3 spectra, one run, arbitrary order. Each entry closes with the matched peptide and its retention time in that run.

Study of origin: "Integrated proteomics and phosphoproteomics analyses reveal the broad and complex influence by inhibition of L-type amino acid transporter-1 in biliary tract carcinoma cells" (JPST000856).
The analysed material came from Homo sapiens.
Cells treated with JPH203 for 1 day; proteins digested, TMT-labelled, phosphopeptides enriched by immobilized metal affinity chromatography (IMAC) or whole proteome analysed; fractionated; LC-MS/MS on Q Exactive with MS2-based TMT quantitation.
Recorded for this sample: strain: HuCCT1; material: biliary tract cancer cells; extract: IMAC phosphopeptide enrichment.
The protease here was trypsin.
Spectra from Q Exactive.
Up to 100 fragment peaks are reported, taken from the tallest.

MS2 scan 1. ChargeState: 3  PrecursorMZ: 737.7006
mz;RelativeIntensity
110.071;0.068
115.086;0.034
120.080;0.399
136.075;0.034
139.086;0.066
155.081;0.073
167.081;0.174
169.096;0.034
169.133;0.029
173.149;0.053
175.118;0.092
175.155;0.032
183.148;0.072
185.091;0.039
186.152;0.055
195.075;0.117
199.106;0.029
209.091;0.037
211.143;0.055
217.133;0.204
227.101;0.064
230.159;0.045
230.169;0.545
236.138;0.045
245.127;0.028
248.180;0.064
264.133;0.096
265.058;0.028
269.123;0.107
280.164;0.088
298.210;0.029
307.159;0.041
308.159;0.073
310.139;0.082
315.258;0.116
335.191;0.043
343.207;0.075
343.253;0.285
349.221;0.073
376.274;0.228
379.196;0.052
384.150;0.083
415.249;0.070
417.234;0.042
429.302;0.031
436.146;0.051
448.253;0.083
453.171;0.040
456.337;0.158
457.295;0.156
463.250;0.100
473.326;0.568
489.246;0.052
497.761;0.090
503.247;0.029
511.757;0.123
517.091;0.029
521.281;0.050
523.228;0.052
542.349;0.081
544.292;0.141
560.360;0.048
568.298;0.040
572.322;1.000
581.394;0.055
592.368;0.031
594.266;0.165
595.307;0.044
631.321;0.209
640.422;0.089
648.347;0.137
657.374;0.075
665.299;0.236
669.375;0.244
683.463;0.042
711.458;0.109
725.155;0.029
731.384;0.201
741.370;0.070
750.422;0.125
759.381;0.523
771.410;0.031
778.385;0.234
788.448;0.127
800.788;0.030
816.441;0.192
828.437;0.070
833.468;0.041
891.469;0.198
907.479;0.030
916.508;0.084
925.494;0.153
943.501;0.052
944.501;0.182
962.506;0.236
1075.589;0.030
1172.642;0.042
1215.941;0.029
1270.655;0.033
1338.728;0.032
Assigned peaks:
- 120.080: F immonium
- 230.169: intact tag
- 269.123: PGN internal
- 315.258: a1
- 343.253: b1
- 376.274: y1
- 384.150: PGND internal
- 429.302: a2
- 457.295: b2
- 463.250: y7-H3PO4++
- 473.326: y2
- 542.349: y3-H3PO4
- 572.322: b3
- 657.374: y4-H3PO4
- 669.375: b4
- 771.410: y5-H3PO4
- 788.448: a5
- 816.441: b5
- 828.437: y6-H3PO4
- 916.508: a6
- 925.494: y7-H3PO4
- 944.501: b6
Potential peptides:
#1 (tmt)-LNDPFQPFPGNDS(ph)PK(tmt)	99%
tR = 87.3 min

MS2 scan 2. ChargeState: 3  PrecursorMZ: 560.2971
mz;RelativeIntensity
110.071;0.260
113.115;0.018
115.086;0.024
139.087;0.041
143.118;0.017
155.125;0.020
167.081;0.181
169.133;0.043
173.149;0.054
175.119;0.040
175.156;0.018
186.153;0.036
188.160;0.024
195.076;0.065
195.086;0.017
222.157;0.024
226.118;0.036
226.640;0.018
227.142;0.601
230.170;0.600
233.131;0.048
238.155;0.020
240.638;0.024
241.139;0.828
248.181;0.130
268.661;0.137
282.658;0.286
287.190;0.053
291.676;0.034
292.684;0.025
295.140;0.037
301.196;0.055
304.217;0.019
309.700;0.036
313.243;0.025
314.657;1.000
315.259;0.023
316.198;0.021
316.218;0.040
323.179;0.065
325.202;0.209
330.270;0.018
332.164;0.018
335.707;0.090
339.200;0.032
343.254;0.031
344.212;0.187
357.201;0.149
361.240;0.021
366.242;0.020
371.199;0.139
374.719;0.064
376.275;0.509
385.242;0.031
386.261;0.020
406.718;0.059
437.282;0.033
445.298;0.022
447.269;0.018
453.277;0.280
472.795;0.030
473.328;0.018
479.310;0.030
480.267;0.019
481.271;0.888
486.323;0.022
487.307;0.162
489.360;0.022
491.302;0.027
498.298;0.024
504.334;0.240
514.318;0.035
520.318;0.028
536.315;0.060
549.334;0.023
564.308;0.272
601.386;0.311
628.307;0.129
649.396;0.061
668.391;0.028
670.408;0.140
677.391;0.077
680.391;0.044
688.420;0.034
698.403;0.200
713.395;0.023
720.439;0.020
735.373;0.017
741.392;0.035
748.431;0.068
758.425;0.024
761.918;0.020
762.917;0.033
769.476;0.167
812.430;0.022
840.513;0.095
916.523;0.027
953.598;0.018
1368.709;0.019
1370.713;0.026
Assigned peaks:
- 110.071: H immonium
- 195.086: GH internal
- 226.118: PQ internal
- 230.170: intact tag
- 241.139: b3++
- 287.190: b1
- 292.684: y3-NH3++
- 301.196: y3++
- 314.657: b4++
- 316.218: a2
- 332.164: M(ox)IA internal
- 335.707: y4-H3PO4++
- 344.212: b2
- 371.199: b5++
- 376.275: y1
- 385.242: y5-H3PO4++
- 406.718: b6++
- 453.277: a3
- 481.271: b3
- 486.323: y2-H2O
- 487.307: y2-NH3
- 504.334: y2
- 564.308: b4-CH4SO
- 601.386: y3
- 628.307: b4
- 670.408: y4-H3PO4
- 677.391: b5-CH4SO
- 713.395: a5
- 741.392: b5
- 748.431: b6-CH4SO
- 769.476: y5-H3PO4
- 812.430: b6
- 840.513: y6-H3PO4
- 953.598: y7-H3PO4
Potential peptides:
#1 (tmt)-GGHM(ox)IAVS(ph)PQK(tmt)	99%
tR = 46.2 min

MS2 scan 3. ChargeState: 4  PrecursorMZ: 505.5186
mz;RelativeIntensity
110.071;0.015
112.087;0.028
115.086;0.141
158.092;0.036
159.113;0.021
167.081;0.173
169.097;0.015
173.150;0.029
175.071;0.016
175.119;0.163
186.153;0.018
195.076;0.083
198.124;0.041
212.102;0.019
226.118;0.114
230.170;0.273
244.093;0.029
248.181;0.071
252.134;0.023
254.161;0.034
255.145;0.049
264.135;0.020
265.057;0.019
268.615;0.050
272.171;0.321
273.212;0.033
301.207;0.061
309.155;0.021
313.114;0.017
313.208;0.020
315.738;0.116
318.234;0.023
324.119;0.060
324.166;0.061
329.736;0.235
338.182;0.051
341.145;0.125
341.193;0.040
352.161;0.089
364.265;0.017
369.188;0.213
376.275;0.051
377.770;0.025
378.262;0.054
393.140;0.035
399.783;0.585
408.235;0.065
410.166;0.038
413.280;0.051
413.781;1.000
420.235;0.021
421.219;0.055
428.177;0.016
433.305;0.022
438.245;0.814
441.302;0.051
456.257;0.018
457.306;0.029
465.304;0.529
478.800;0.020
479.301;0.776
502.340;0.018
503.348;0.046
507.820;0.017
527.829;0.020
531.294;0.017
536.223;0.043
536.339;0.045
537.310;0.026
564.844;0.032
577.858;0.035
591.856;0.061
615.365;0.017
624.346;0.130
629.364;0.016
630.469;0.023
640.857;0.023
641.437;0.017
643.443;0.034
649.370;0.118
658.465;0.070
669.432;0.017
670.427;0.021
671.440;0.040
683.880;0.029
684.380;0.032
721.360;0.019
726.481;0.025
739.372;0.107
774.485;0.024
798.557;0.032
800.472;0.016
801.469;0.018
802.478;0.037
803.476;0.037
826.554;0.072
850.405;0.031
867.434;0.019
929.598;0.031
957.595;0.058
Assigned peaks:
- 112.087: R-NH3 immonium
- 158.092: y1-NH3
- 169.097: PA internal
- 175.119: y1
- 198.124: PQ-CO internal
- 226.118: PQ internal
- 230.170: intact tag
- 244.093: QD internal
- 254.161: y2-H2O
- 255.145: y2-NH3
- 265.057: PS(ph) internal
- 268.615: y4++
- 272.171: y2
- 273.212: a1
- 301.207: b1
- 329.736: b2++
- 341.145: PQD internal
- 341.193: y3-H3PO4
- 378.262: b3++
- 413.781: b4++
- 428.177: PQDS internal
- 438.245: y4-H3PO4
- 479.301: b5++
- 527.829: b6++
- 536.223: y4
- 537.310: y5-H3PO4
- 591.856: b7++
- 624.346: y6-H3PO4
- 630.469: a2
- 640.857: b8-NH3++
- 641.437: b2-NH3
- 649.370: b8++
- 658.465: b2
- 683.880: b9-H2O++
- 684.380: b9-H2O++ iso1
- 739.372: y7-H3PO4
- 798.557: a4
- 826.554: b4
- 867.434: y8-H3PO4
- 929.598: a5
- 957.595: b5
Potential peptides:
#1 (tmt)-AK(tmt)PAMPQDSVPS(ph)PR	99%
tR = 55.2 min